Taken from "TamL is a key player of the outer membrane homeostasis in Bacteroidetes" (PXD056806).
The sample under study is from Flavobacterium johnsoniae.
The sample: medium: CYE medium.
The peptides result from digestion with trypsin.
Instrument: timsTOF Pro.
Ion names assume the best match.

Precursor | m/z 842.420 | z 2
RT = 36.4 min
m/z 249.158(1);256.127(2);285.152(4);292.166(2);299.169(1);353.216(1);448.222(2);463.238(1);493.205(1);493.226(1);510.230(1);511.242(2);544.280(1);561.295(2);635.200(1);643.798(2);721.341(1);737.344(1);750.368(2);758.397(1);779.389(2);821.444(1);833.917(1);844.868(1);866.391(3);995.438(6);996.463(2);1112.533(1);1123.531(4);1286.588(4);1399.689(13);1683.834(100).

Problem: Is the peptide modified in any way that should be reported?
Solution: Modifications to report: none.

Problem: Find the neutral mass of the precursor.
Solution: The calculation (m/z − 1.00728) × 2 returns 1682.825 Da.

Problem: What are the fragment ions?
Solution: 285.152 b3; 493.205 y4-NH3; 510.230 y4; 544.280 b5-NH3; 561.295 b5; 643.798 y10++; 737.344 y6; 833.917 prec-NH3++; 866.391 y7; 995.438 y8; 1123.531 y9; 1286.588 y10; 1399.689 y11

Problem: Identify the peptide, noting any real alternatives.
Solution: NAVIYKEENLYGDR
Confidence: confident, 99%

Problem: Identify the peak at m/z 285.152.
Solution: That's b3 at m/z 285.152, in other words the first 3 residues (NAV), charge 1+.

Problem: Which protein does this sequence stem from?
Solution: GldN (gldN, Q5EGM2), residues 282 to 295.

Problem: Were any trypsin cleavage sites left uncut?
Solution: Missed after K6; count 1.

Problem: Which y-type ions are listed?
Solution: y4, y6, y7, y8, y9, y10 and y11.